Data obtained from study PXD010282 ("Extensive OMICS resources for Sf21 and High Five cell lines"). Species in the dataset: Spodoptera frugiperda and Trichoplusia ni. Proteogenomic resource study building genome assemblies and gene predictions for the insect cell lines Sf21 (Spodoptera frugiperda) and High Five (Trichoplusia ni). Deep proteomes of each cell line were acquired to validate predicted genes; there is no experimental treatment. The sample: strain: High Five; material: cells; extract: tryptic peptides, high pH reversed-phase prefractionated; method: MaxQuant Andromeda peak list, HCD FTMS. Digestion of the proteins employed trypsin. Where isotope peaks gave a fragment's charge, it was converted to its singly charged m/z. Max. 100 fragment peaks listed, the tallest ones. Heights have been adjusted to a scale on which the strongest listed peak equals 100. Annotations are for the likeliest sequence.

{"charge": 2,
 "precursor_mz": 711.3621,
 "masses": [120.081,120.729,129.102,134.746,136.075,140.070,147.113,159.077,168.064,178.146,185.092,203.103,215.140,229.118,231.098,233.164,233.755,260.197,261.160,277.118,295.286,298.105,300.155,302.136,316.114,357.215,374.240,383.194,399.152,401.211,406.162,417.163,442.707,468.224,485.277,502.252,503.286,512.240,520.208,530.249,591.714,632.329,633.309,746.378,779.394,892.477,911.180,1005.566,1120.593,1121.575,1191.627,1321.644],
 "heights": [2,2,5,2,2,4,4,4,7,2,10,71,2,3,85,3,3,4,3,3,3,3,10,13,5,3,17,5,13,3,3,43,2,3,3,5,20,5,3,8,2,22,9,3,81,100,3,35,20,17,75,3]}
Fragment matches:
m/z 147.113: y1
m/z 260.197: y2
m/z 374.240: y3
m/z 503.286: y4
m/z 632.329: y5
m/z 779.394: y6
m/z 892.477: y7
m/z 1005.566: y8
m/z 1120.593: y9
m/z 1191.627: y10
m/z 231.098: b2
m/z 302.136: b3
m/z 417.163: b4
m/z 530.249: b5
m/z 129.102: y1-H2O
m/z 357.215: y3-NH3
m/z 485.277: y4-H2O
m/z 399.152: b4-H2O
m/z 512.240: b5-H2O
m/z 203.103: a2
m/z 502.252: a5
m/z 229.118: int. DI
m/z 233.164: int. LF-CO
m/z 261.160: int. LF
m/z 277.118: int. FE
m/z 298.105: int. EAD-H2O
m/z 300.155: int. ADI
m/z 316.114: int. EAD
m/z 406.162: int. FEE
m/z 520.208: int. FEEN
m/z 120.081: Imm-F
Candidate: TEADILFEENLK
Match probability: 99%
Modifications: none | Calculated monoisotopic mass: 1420.7086 Da | Error: +0.8 ppm | Share of listed intensity explained: 88% | Bonds covered: 10 of 11 | From protein: Cytochrome b5 reductase 4 isoform X1 (LOC113492580, A0A7E5VC72) | Protein positions: 581-592